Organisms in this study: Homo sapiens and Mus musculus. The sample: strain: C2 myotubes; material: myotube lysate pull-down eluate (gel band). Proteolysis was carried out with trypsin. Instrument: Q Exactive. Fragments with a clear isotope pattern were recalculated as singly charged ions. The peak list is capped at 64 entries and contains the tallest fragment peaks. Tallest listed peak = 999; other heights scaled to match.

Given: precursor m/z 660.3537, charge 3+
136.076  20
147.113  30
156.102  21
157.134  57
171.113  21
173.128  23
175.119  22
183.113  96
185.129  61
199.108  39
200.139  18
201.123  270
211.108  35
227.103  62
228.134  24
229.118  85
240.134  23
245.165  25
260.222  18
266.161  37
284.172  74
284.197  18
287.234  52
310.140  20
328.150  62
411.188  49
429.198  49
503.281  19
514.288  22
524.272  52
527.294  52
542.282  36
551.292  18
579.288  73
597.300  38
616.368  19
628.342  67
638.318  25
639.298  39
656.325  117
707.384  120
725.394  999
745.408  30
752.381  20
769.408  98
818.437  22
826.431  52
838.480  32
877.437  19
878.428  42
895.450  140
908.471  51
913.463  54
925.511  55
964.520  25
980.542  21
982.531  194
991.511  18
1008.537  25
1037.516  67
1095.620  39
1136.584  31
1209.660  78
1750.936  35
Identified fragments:
147.113 y1
171.113 internal LG
199.108 internal PT
200.139 internal IN-CO
201.123 a2
211.108 b2-H2O
227.103 internal PE
228.134 internal IN
229.118 b2
266.161 y2-H2O
284.172 y2
310.140 internal PET-H2O
328.150 internal PET
429.198 internal PETT
527.294 y5
542.282 internal PETTI
579.288 internal PTGSVH
628.342 y6
639.298 b6-H2O
656.325 internal PETTIN
707.384 y7-H2O
725.394 y7
752.381 b7-H2O
818.437 y16-H2O++
838.480 y8
925.511 y9
964.520 y10-H2O
982.531 y10
1037.516 b10-NH3
1095.620 y11
1209.660 y12
1750.936 y17
Candidate: EVPETTINLGSIPTGSVHK
Posterior probability: 99%
Also possible: none close
Mods: none
Chemical formula: C86H143N23O30
Theoretical neutral mass: 1978.0371 Da
Precursor mass error: +1.1 ppm
Explained intensity: 70%
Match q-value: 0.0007
From protein: Xin actin-binding repeat-containing protein 1 (Xirp1, O70373)
Protein positions: 713-731
Stretches of unproven order: E1-V2, P3-I7, G15-V17